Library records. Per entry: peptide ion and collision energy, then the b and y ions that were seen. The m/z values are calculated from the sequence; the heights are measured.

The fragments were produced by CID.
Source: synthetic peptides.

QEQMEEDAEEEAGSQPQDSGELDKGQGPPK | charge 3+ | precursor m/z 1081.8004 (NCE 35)
341.218 (Intensität 2) [y3+]
386.167 (Intensität 1) [b3+]
398.240 (Intensität 2) [y4+]
470.267 (Intensität 2) [y9++]
563.299 (Intensität 3) [y11++]
583.320 (Intensität 5) [y6+]
606.815 (Intensität 22) [y12++]
646.250 (Intensität 1) [b5+]
664.328 (Intensität 6) [y13++]
711.415 (Intensität 12) [y7+]
775.293 (Intensität 1) [b6+]
776.884 (Intensität 100) [y15++]
826.442 (Intensität 4) [y8+]
840.913 (Intensität 9) [y16++]
884.429 (Intensität 16) [y17++]
890.320 (Intensität 2) [b7+]
912.940 (Intensität 49) [y18++]
939.526 (Intensität 5) [y9+]
948.458 (Intensität 34) [y19++]
961.357 (Intensität 2) [b8+]
1012.980 (Intensität 24) [y20++]
1068.568 (Intensität 6) [y10+]
1125.590 (Intensität 3) [y11+]
1142.022 (Intensität 18) [y22++]
1177.541 (Intensität 30) [y23++]
1212.622 (Intensität 7) [y12+]
1219.442 (Intensität 2) [b10+]
1235.054 (Intensität 31) [y24++]
1299.576 (Intensität 26) [y25++]
1327.649 (Intensität 2) [y13+]
1331.041 (Intensität 5) [b24++]
1348.484 (Intensität 3) [b11+]
1364.097 (Intensität 23) [y26++]
1419.522 (Intensität 4) [b12+]
1423.581 (Intensität 1) [b26++]
1429.617 (Intensität 19) [y27++]
1476.543 (Intensität 2) [b13+]
1493.646 (Intensität 11) [y28++]
1549.144 (Intensität 1) [b29++]
1552.760 (Intensität 6) [y15+]
1563.575 (Intensität 2) [b14+]
1691.634 (Intensität 3) [b15+]

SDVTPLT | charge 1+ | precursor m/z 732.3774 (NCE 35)
330.202 (Intensität 100) [y3+]
403.182 (Intensität 6) [b4+]
431.250 (Intensität 14) [y4+]
500.235 (Intensität 3) [b5+]
530.318 (Intensität 2) [y5+]
613.319 (Intensität 56) [b6+]
645.345 (Intensität 1) [y6+]

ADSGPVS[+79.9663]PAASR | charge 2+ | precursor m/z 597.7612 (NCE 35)
175.119 (Intensität 4) [y1+]
187.071 (Intensität 2) [b2+]
262.151 (Intensität 26) [y2+]
274.103 (Intensität 4) [b3+]
331.125 (Intensität 9) [b4+]
333.188 (Intensität 15) [y3+]
334.642 (Intensität 1) [y6++]
384.176 (Intensität 9) [y7++]
404.225 (Intensität 5) [y4+]
428.178 (Intensität 4) [b5+]
432.702 (Intensität 67) [y8++]
461.213 (Intensität 38) [y9++]
501.278 (Intensität 58) [y5+]
504.729 (Intensität 100) [y10++]
527.246 (Intensität 26) [b6+]
562.243 (Intensität 11) [y11++]
668.276 (Intensität 63) [y6+]
694.244 (Intensität 2) [b7+]
767.345 (Intensität 10) [y7+]
862.334 (Intensität 4) [b9+]
864.398 (Intensität 32) [y8+]
921.419 (Intensität 10) [y9+]
933.371 (Intensität 8) [b10+]
1008.451 (Intensität 4) [y10+]
1020.403 (Intensität 3) [b11+]

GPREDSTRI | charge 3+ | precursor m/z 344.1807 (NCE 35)
132.102 (Intensität 5) [y1+]
155.081 (Intensität 5) [b2+]
156.095 (Intensität 2) [b3++]
195.129 (Intensität 2) [y3++]
220.616 (Intensität 17) [b4++]
238.645 (Intensität 17) [y4++]
278.130 (Intensität 100) [b5++]
288.203 (Intensität 24) [y2+]
296.158 (Intensität 24) [y5++]
311.183 (Intensität 7) [b3+]
321.646 (Intensität 39) [b6++]
389.251 (Intensität 78) [y3+]
438.730 (Intensität 63) [y7++]
440.225 (Intensität 39) [b4+]
450.220 (Intensität 24) [b8++]
476.283 (Intensität 73) [y4+]
487.257 (Intensität 7) [y8++]
555.252 (Intensität 17) [b5+]
591.310 (Intensität 7) [y5+]

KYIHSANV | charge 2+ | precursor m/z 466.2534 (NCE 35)
232.129 (Intensität 21) [y2+]
292.166 (Intensität 3) [b2+]
303.166 (Intensität 3) [y3+]
350.692 (Intensität 4) [b6++]
390.198 (Intensität 18) [y4+]
402.206 (Intensität 1) [y7++]
405.250 (Intensität 17) [b3+]
407.714 (Intensität 100) [b7++]
527.257 (Intensität 27) [y5+]
542.309 (Intensität 35) [b4+]
629.341 (Intensität 6) [b5+]
640.341 (Intensität 10) [y6+]
700.378 (Intensität 25) [b6+]
803.405 (Intensität 22) [y7+]
814.421 (Intensität 4) [b7+]